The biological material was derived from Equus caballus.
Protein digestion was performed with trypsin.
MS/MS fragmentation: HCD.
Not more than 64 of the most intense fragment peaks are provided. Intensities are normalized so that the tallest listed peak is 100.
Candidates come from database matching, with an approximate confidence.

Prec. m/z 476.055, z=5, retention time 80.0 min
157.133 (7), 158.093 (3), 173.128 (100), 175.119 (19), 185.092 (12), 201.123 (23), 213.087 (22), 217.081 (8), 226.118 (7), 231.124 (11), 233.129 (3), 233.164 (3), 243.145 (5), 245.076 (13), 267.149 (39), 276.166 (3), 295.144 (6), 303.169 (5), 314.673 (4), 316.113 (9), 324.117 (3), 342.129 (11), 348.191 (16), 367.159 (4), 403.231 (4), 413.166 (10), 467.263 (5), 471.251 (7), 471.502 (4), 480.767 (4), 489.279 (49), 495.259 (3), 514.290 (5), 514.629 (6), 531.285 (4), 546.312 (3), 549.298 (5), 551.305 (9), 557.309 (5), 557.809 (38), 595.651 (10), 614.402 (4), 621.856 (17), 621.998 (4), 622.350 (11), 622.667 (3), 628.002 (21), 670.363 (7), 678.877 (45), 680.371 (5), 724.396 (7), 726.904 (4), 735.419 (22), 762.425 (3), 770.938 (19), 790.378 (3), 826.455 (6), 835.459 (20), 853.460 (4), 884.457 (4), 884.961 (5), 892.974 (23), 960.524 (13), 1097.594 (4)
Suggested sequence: SLFFPDEAINKHPRFSTLTR [99%]
Modified residues: none; Chemical formula: C109H166N30O30; Backbone bonds with an ion: 14 of 19; From protein: Glutamate--cysteine ligase (GCLC, F6RB82); Protein positions: 178-197; Precursor neutral mass: 2375.239 Da; Stretches of unproven order: S1-L2, P13-R14, F15-L18
Peak assignments: {"158.09": "y1-NH3", "173.13": "a2", "175.12": "y1", "185.09": "internal-PD-CO", "201.12": "b2", "213.09": "internal-PD", "217.08": "internal-DE-CO", "243.15": "internal-NK", "245.08": "internal-DE", "267.15": "internal-FF-CO", "276.17": "y2", "295.14": "internal-FF", "316.11": "internal-DEA", "324.12": "internal-PDE-H2O", "342.13": "internal-PDE", "348.19": "b3", "413.17": "internal-PDEA", "467.26": "a4", "480.77": "y8-NH3++", "489.28": "y8++", "495.26": "b4", "514.29": "y13+++", "514.63": "y13+++ iso1", "549.30": "y9-NH3++", "557.31": "y14+++", "557.81": "y9++", "595.65": "y15+++", "621.86": "y10++", "628.00": "y16+++", "670.36": "y11-NH3++", "678.88": "y11++", "724.40": "y6", "726.90": "y12-NH3++", "735.42": "y12++", "762.43": "y13-NH3++", "770.94": "y13++", "826.46": "y14-H2O++", "835.46": "y14++", "884.46": "y15-NH3++", "884.96": "y15-NH3++ iso1", "892.97": "y15++", "960.52": "y8-NH3"}